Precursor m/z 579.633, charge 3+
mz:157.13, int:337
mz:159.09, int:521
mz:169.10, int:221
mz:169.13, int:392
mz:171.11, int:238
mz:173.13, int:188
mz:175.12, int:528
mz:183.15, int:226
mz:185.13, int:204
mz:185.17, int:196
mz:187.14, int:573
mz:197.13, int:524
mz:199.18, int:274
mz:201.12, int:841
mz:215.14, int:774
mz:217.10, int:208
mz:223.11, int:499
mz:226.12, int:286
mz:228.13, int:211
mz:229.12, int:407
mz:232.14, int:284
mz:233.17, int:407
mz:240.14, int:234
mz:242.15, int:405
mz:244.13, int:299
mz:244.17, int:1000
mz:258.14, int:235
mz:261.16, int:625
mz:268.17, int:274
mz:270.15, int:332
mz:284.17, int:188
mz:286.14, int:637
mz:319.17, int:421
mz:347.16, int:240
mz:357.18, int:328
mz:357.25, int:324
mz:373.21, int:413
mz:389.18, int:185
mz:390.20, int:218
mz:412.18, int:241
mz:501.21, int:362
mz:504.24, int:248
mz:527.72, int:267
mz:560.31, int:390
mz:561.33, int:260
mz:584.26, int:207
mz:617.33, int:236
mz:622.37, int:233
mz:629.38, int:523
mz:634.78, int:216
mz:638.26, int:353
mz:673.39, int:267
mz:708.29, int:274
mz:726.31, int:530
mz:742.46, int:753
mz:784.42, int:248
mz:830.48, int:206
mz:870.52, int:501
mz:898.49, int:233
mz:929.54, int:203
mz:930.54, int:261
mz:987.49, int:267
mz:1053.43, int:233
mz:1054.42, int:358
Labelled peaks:
261.16: y2
390.20: y3
560.31: y5
673.39: y6
726.31: b7
412.18: b8²⁺
244.13: y2-NH3
784.42: y7-NH3
708.29: b7-H2O
Top candidate: HTDISN(deam)GPLQLGLENK (leaning, 80%); or none of these (doubtful, 20%)

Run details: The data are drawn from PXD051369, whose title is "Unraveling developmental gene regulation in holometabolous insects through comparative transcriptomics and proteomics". Material from Bombyx mori was analysed. Conditions of this sample: material: whole animal; time: pupa, day 3 post-pupation; stage: pupa. Digestion: trypsin. MS instrument: Orbitrap Exploris 480 | fragmentation: HCD.